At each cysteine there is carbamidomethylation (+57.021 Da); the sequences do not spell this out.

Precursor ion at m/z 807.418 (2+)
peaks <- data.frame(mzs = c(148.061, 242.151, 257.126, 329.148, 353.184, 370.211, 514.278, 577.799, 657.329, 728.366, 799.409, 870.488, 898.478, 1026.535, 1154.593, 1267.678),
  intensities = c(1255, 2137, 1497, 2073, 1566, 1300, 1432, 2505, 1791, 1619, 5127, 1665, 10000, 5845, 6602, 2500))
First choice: DVTRGQAAVQQLQAE
Certainty: 0.99
Other possibilities: none close
PTMs: none | Molecular formula: C66H112N22O25 | Calculated monoisotopic mass: 1612.8169 Da | Backbone bonds with an ion: 8 of 14 | Source protein: Carbonyl reductase [NADPH] 1 (CBR1, P16152) | Species: Homo sapiens | Observed mass: 1612.821 Da | Residues the ladder does not order: D1-Q6, Q13-A14
Assigned peaks:
148.061  y_1
657.329  b_6
728.366  b_7
799.409  b_8
898.478  b_9
1026.535  b_10
1154.593  b_11
577.799  b_11^2
1267.678  b_12
329.148  y_3-H2O
242.151  internal QL
257.126  internal QQ
370.211  internal QQL

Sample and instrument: The specimen is from Homo sapiens. Sample details: material: cell lysate GST pull-down; extract: GST affinity purification, tryptic peptides. The proteins had been digested by trypsin. The instrument was Q Exactive, and the fragmentation method was HCD.